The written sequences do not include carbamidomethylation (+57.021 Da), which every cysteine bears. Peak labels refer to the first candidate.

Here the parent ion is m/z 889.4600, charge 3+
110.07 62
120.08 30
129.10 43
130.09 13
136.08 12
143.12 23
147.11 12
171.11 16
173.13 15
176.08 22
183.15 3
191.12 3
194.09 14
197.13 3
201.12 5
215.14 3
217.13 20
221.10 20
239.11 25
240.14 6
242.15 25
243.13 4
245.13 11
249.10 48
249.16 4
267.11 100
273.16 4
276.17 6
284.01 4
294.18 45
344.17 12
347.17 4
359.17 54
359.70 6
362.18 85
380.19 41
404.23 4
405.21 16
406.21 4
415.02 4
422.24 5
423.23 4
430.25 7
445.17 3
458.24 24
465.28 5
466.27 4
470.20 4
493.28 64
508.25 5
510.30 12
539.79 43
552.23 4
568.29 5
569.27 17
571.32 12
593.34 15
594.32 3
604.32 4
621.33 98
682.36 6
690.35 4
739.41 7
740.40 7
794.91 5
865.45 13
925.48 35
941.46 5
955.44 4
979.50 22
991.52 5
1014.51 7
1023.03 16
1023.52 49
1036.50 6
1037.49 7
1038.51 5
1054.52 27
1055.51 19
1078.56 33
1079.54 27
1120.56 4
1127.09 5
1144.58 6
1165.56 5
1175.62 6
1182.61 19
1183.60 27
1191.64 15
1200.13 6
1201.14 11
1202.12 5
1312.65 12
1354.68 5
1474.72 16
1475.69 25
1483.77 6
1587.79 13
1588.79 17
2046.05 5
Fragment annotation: {"y1 +K": 147.11, "y2 +F": 294.18, "y3 +Q": 422.24, "y6 +FVA": 739.41, "y8 +GE": 925.48, "y9 +E": 1054.52, "y10 +K": 1182.61, "y12 +YE": 1474.72, "y13 +L": 1587.79, "y17^2": 1023.03, "y20^2 +LLQ": 1200.13, "b2 +HE": 267.11, "b3 +L": 380.19, "b4 +L": 493.28, "b5 +Q": 621.33, "b6^2 +P": 359.70, "b7 +F": 865.45, "b8 +N": 979.50, "b9 +V": 1078.56, "b9^2": 539.79, "b10 +L": 1191.64, "y1-H2O": 129.10, "y1-NH3": 130.09, "y2-H2O": 276.17, "y3-H2O": 404.23, "y3-NH3": 405.21, "y9-H2O": 1036.50, "y9-NH3": 1037.49, "y17-NH3^2": 1014.51, "b2-H2O": 249.10, "b3-H2O": 362.18, "b5-NH3": 604.32, "a2": 239.11, "a4": 465.28, "a5": 593.34, "internal VA-CO": 143.12, "internal VA": 171.11, "internal EL-CO": 215.14, "internal PF-CO": 217.13, "internal LQ": 242.15, "internal EL": 243.13, "internal PF": 245.13, "internal PFN": 359.17, "internal PFNV": 458.24, "internal PFNVL": 571.32, "Imm-H": 110.07, "Imm-F": 120.08, "Imm-Y": 136.08, "y17^2 iso1": 1023.52, "y10 iso1": 1183.60, "y13 iso1": 1588.79}
Sequences that fit: {"HELLQPFNVLYEKEGEFVAQFK as its M+1 isotope": "90%"}
Chemical formula: C126H185N29O35 | Calculated mass: 2664.3588 Da | Intensity explained: 78% | Bond coverage: 16 of 21 | Protein's organism: Homo sapiens

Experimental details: The sample under study is from Homo sapiens. Proteolysis: trypsin. Fragmentation technique: HCD.